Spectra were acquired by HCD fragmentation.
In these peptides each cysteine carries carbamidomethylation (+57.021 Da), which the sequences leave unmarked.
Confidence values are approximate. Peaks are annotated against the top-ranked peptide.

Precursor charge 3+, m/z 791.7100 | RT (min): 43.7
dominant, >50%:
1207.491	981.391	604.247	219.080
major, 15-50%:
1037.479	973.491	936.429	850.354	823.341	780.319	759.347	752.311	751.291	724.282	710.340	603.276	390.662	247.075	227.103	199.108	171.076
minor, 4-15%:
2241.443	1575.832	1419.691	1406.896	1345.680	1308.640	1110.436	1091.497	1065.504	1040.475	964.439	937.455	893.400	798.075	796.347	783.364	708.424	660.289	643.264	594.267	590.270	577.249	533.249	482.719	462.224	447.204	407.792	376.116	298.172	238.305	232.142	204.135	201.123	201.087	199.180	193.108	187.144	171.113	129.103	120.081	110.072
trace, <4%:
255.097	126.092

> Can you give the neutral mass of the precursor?
First m/z − 1.00728, then × 3: 2372.108 Da.

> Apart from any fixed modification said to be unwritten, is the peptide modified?
Yes, list oxidation on M17.

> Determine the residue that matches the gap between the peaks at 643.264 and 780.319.
Difference 137.055, in line with histidine (H) (residue mass 137.059).

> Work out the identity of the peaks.
204.135	y2 +GK
462.224	y4 +EE
577.249	y5 +D
724.282	y6 +M[Oxidation]
823.341	y7 +V
936.429	y8 +I
1037.479	y9 +T
1308.640	y12 +GTL
199.108	b2 +PT
643.264	b6
780.319	b7 +H
390.662	b7²⁺
893.400	b8 +L
447.204	b8²⁺
964.439	b9 +A
482.719	b9²⁺
1065.504	b10 +T
533.249	b10²⁺
129.103	y1-H2O
660.289	y6-CH4SO
973.491	y9-CH4SO
1345.680	y13-CH4SO
603.276	b12-H2O²⁺
1419.691	b14-H2O
710.340	b14-H2O²⁺
171.113	a2
110.072	imm(H)

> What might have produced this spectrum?
1. PTGEEEHLATGTLTIVM[Oxidation]DEEGK (prob. 0.99)

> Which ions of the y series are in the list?
y2, y4, y5, y6, y7, y8, y9 and y12.